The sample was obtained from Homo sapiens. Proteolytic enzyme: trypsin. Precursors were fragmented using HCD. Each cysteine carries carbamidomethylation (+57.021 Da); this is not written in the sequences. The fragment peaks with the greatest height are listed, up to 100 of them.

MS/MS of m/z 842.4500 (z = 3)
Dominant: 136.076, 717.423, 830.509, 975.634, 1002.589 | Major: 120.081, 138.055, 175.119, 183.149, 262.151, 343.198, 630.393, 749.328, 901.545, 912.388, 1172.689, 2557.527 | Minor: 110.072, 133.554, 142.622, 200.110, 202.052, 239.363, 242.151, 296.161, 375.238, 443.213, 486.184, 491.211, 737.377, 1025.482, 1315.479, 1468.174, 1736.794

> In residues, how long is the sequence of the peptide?
Length: 24 residues.

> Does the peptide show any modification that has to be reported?
Yes; oxidation on M6.

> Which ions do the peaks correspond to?
175.119 y1 +R
262.151 y2 +S
375.238 y3 +I
630.393 y6 +AIA
717.423 y7 +S
830.509 y8 +L
901.545 y9 +A
1002.589 y10 +T
1172.689 y12 +GL
749.328 b6
912.388 b7 +Y
1025.482 b8 +L
242.151 int. LAG
343.198 int. GLTA
110.072 immonium H
136.076 immonium Y

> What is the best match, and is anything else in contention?
IHSTYM[Oxidation]YLAGSIGLTALSAIAISR
Probability: 0.99
Runners-up: none